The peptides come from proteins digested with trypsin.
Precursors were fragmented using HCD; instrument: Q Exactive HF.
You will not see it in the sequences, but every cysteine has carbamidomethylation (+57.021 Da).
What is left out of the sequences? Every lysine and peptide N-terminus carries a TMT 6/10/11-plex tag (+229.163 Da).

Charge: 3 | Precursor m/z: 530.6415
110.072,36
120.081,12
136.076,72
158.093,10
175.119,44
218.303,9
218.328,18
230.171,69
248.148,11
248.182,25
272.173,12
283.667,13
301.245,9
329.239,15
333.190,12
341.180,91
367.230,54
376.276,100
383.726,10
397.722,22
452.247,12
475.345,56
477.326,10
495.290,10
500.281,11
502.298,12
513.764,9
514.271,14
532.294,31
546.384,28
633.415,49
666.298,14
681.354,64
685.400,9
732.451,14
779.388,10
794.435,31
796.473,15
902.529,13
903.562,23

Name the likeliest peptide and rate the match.
- HQADLYSAVK 99%

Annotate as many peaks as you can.
immonium H = 110.07, immonium Y = 136.08, cleaved tag = 230.17, b2++ = 248.15, b3++ = 283.67, b4++ = 341.18, b1 = 367.23, y1 = 376.28, b5++ = 397.72, y2 = 475.35, b2 = 495.29, b7-H2O++ = 513.76, y3 = 546.38, y4 = 633.42, b4 = 681.35, b5 = 794.44, y5 = 796.47

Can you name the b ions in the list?
b1, b2, b3, b4 and b5.

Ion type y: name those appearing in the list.
y1, y2, y3, y4 and y5.

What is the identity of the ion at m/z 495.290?
m/z 495.290: b2, the first 2 residues (HQ), charge 1+.